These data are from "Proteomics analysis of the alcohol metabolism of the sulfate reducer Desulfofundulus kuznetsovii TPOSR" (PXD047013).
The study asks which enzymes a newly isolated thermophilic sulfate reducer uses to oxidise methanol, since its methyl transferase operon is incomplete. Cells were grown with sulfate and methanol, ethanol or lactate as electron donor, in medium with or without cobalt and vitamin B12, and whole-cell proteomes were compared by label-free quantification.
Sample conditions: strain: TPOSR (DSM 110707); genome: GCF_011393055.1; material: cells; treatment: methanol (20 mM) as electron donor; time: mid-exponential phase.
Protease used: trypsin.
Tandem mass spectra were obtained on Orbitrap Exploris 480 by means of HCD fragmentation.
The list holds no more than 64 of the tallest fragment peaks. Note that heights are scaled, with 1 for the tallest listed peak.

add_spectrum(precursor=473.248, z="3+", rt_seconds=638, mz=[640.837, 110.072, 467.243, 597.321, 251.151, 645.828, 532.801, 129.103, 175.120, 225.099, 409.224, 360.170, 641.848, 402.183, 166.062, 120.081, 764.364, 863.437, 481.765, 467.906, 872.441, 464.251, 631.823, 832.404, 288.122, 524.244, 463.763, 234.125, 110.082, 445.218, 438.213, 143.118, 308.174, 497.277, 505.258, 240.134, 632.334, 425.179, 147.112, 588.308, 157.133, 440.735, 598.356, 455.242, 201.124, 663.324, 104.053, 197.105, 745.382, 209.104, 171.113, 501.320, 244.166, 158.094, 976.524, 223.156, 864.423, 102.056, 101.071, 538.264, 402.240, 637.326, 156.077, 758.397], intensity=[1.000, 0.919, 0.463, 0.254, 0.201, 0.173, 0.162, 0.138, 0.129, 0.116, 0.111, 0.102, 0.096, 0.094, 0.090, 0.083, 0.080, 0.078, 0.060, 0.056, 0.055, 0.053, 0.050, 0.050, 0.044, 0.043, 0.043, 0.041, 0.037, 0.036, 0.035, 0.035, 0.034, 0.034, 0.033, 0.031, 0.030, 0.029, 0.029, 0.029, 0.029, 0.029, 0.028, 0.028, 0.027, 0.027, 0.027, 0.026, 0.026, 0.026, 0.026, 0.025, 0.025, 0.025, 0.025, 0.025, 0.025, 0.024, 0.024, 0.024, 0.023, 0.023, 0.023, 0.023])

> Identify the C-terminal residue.
It is arginine (R).

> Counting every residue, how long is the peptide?
Residue count: 12.

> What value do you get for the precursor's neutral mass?
1416.722 Da, from (m/z − 1.00728) × 3.

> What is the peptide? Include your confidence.
HSEAIVTRDYAR
Chance of being right: 0.99

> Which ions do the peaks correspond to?
175.120 (y1), 409.224 (y3), 524.244 (y4), 440.735 (y7^2), 497.277 (y8^2), 532.801 (y9^2), 597.321 (y10^2), 640.837 (y11^2), 225.099 (b2), 425.179 (b4), 538.264 (b5), 637.326 (b6), 505.258 (b9^2), 158.094 (y1-NH3), 663.324 (y5-NH3), 764.364 (y6-NH3), 863.437 (y7-NH3), 976.524 (y8-NH3), 588.308 (y10-H2O^2), 631.823 (y11-H2O^2), 197.105 (a2), 467.243 (p-H2O^3), 201.124 (int VT), 288.122 (int SEA), 102.056 (E immonium), 110.072 (H immonium)

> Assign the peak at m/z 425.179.
Peak at m/z 425.179, assigned b4: the first 4 residues (HSEA), charge 1+.

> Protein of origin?
Gamma-glutamyl phosphate reductase (proA, A0A6N7IUM9, Desulfofundulus thermobenzoicus), residues 341 to 352; it is shared, with other genes numbering 1.

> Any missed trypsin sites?
Count: 1. Location: after R8.